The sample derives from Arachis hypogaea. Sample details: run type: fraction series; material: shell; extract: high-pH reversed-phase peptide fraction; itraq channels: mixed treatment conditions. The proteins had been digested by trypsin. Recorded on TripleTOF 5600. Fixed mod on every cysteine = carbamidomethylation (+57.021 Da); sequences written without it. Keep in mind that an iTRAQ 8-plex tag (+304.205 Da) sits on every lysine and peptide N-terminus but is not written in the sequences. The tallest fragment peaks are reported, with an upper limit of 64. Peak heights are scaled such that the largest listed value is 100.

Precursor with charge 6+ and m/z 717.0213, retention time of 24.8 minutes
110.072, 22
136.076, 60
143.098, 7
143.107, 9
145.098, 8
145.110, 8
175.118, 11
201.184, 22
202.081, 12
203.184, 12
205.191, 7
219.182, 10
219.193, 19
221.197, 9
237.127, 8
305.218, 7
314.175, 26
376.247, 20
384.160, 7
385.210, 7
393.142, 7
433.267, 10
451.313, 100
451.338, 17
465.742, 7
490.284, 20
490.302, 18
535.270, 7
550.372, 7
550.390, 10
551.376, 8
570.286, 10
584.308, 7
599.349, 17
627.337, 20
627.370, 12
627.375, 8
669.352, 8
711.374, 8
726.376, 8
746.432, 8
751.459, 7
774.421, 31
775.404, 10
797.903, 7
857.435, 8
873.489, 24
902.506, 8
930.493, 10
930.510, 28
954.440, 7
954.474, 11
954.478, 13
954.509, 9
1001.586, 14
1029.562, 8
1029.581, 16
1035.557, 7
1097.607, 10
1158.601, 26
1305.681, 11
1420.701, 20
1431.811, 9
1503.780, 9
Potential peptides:
1. GAGHFVGVEFDTYSNSEYNDPPTHHVGIDVNSVK (90%)
Modifications: only the fixed ones
Molecular formula: C177[13C]14H282N50[15N]2O61
Error: -3.1 ppm
Cleavages seen: 14 of 33
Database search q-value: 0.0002
Order not shown by the fragments: G1-A2, T12-D20, P21-V30, N31-S32
Assigned peaks: y1 (451.31), imm Y (136.08), b5 (774.42), b7 (930.51), b4^2 (314.18), b9 (1158.60), b6 (873.49), imm H (110.07), b11 (1420.70), b3 (490.28), b4 (627.34), a4 (599.35), b8 (1029.58), internal SN (202.08), b10 (1305.68), y2 (550.39), b2 (433.27), b12-H2O (1503.78), y14^2 (902.51), y4 (751.46)